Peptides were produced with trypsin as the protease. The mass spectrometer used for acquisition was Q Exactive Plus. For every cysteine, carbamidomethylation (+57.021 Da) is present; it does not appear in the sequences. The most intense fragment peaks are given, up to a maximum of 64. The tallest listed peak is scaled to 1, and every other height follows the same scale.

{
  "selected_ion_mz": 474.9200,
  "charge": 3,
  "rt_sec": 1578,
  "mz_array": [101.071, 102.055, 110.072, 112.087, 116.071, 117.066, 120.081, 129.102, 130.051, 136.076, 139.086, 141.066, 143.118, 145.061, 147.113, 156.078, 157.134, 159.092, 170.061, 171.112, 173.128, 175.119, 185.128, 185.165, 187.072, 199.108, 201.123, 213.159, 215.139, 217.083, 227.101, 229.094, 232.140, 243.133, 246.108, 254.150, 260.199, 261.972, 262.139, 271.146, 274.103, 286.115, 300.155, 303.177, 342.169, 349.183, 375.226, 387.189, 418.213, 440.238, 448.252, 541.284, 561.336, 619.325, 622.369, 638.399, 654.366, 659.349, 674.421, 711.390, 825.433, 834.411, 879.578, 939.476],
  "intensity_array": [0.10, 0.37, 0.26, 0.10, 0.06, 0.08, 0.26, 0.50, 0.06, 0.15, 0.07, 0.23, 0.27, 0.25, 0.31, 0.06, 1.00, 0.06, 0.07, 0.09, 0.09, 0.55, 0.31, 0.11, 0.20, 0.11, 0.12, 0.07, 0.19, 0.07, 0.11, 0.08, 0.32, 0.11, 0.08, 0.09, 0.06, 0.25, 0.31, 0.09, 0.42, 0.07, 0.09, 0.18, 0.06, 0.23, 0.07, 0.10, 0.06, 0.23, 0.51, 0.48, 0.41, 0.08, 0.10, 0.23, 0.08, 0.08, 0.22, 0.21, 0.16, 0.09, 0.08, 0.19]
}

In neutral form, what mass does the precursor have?
Mass (neutral) 1421.738 Da, computed as (m/z − 1.00728) × 3.

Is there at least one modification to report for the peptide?
No modifications to list.

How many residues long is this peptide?
Residues: 14.

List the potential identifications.
ALEGINNGITHAGR
Match confidence: confident, 99%

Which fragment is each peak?
175.12 → y1
232.14 → y2
303.18 → y3
440.24 → y4
541.28 → y5
271.15 → y5^2+
654.37 → y6
711.39 → y7
825.43 → y8
939.48 → y9
185.13 → b2
262.14 → y5-H2O^2+
157.13 → a2
286.12 → NNG internal
300.16 → LEG internal
102.06 → E immonium
110.07 → H immonium
112.09 → R-NH3 immonium